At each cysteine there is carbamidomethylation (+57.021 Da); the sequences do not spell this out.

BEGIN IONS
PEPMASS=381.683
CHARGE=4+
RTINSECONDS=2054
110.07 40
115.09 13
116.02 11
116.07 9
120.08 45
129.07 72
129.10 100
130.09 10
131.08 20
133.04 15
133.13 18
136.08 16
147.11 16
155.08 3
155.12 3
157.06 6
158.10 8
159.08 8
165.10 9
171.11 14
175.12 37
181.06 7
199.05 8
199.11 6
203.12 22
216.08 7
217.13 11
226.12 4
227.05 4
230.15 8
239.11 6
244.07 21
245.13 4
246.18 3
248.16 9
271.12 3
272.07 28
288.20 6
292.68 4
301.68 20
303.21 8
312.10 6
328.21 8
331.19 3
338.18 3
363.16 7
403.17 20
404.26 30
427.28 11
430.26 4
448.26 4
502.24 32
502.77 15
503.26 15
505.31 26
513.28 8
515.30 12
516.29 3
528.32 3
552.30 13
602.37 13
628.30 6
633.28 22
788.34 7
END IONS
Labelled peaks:
133.04	immonium C(cam)
175.12	y1
272.07	b2-H2O
292.68	y5-H2O²⁺
301.68	y5²⁺
303.21	y2
403.17	internal MRD
404.26	y3
502.24	internal VMRD
502.77	y8²⁺
505.31	y4
552.30	y9²⁺
602.37	y5
Suggested sequence: ECMVMRDPTTKR
Probability correct: 0.99
Calculated mass: 1522.7054 Da
Matched intensity: 28%
Species: Homo sapiens
Neutral mass: 1522.703 Da

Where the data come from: Sampled organism(s): Homo sapiens. Experimental condition: material: cultured cells; fraction: HILIC fraction 13. The peptides result from digestion with trypsin. Peptide fragmentation: HCD.